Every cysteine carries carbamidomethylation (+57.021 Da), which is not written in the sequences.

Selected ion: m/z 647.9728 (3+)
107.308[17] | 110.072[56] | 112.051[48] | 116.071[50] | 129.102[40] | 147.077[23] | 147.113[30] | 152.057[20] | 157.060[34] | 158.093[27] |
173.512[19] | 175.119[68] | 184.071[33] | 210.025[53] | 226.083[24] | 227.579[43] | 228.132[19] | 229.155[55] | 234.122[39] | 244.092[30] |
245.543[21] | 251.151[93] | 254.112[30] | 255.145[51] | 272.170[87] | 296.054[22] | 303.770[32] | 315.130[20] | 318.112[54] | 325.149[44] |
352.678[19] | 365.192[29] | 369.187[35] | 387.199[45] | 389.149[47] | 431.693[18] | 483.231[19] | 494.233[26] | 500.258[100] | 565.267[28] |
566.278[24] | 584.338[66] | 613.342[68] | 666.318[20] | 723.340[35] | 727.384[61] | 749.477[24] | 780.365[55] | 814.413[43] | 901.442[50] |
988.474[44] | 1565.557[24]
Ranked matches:
1. LHNEATGGSSSSSNINNPR (0.99)
PTMs: none
Molecular formula: C76H124N28O32
Theoretical neutral mass: 1940.8936 Da
Precursor error: +1.5 ppm
Explained intensity: 55%
Bonds covered: 15 of 18
Taxon: Drosophila melanogaster
Order taken from the database: L1-H2
Peak labels:
- imm. H, 110.072
- y1-NH3, 158.093
- y1, 175.119
- int. NE-H2O, 226.083
- int. NI, 228.132
- int. NE, 244.092
- b2, 251.151
- y2-NH3, 255.145
- y2, 272.170
- int. NEA, 315.130
- b6-NH3²⁺, 325.149
- b3, 365.192
- y3-NH3, 369.187
- y4-NH3, 483.231
- b4, 494.233
- y4, 500.258
- b5, 565.267
- y5, 613.342
- b6, 666.318
- b7, 723.340
- y6, 727.384
- b8, 780.365
- y7, 814.413
- y8, 901.442
- y9, 988.474

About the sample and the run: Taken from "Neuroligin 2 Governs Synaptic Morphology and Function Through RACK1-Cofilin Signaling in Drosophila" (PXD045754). Derived from Drosophila melanogaster. The sample: extract: affinity pull-down. The proteins had been digested by trypsin. Precursors were fragmented using HCD; instrument: Q Exactive.